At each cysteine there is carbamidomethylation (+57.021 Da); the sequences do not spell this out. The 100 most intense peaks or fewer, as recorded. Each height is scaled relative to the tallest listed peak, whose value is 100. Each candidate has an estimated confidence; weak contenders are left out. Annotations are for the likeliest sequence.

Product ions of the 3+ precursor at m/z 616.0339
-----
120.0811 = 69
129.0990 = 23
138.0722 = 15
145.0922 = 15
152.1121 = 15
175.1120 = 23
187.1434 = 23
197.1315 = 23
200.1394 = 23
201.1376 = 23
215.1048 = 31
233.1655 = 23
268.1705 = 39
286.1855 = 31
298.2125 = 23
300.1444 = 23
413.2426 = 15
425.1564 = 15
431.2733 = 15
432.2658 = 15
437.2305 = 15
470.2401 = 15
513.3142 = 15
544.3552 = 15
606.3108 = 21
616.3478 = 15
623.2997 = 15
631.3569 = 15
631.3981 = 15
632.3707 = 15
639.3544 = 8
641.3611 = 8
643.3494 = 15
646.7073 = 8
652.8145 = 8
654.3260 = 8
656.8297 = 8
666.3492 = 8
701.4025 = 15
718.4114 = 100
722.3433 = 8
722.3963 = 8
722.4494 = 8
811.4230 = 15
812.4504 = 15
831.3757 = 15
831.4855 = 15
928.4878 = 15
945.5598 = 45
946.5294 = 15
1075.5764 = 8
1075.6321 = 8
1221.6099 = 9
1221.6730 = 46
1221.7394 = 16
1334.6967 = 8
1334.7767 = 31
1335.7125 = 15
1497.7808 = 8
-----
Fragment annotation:
* 152.1121 = y2++
* 431.2733 = y4+
* 544.3552 = y5+
* 631.3981 = y6+
* 718.4114 = y7+
* 945.5598 = y9+
* 1221.6730 = y11+
* 1334.7767 = y12+
* 286.1855 = y2-NH3+
* 701.4025 = y7-NH3+
* 197.1315 = b2-H2O+
* 268.1705 = b3-H2O+
* 187.1434 = a2+
* 120.0811 = imm. F
Suggested sequence: LTAILLFENLSSLAGKR - fairly confident, 90%
PTMs: none; Chemical formula: C84H144N22O24; Calculated mass: 1845.0724 Da; Precursor error: +4.1 ppm; Share of listed intensity explained: 43%; Backbone bonds with an ion: 8 of 16; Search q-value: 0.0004; From protein: Maestro heat like repeat family member 2B (MROH2B, G1U8H3); Protein positions: 1405-1421; Protein's organism: Oryctolagus cuniculus

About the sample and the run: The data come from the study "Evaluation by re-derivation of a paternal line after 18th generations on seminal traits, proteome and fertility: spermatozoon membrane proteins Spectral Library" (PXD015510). The sample was obtained from Oryctolagus cuniculus cuniculus. The sample: strain: paternal line R; material: spermatozoa. Digestion protease: trypsin. Which instrument? TripleTOF 5600.